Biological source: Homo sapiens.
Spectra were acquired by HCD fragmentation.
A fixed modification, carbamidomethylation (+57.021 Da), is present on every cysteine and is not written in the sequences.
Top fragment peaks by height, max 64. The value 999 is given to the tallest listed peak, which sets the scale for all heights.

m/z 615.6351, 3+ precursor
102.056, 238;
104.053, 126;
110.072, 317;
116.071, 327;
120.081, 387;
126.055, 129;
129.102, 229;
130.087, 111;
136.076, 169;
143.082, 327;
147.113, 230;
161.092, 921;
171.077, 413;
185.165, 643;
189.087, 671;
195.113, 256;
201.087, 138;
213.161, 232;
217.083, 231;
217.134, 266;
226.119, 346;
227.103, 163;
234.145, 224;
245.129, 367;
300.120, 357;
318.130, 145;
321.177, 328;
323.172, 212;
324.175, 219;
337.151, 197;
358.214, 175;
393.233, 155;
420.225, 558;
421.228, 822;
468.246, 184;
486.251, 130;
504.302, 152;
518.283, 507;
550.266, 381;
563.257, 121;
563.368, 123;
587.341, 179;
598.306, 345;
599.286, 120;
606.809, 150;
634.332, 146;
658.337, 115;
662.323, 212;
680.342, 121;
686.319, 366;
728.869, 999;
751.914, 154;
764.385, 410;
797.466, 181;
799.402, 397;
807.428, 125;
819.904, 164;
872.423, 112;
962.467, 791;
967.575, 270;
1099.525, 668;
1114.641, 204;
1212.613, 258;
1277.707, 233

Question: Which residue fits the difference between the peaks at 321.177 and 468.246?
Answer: The gap comes to 147.069. The residue that fits is phenylalanine (F), residue mass 147.068.

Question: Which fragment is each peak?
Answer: 147.113 y1 +K, 234.145 y2 +S, 321.177 y3 +S, 161.092 y3++, 468.246 y4 +F, 599.286 y5 +M, 686.319 y6 +S, 799.402 y7 +L, 962.467 y8 +Y, 1099.525 y9 +H, 550.266 y9++, 1212.613 y10 +L, 606.809 y10++, 680.342 y11++ +F, 728.869 y12++ +P, 764.385 y13++ +A, 872.423 y15++ +SE, 189.087 b2 +TS, 318.130 b3 +E, 129.102 y1-H2O, 130.087 y1-NH3, 819.904 y14-H2O++, 171.077 b2-H2O, 300.120 b3-H2O, 201.087 int EA, 217.083 int SE, 217.134 int PF-CO, 245.129 int PF, 358.214 int PFL, 658.337 int PFLHY, 102.056 imm E, 104.053 imm M, 110.072 imm H, 120.081 imm F, 136.076 imm Y

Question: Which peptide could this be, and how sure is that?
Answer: TSEAPFLHYLSMFSSK
Est. probability: 0.99
Next best: none close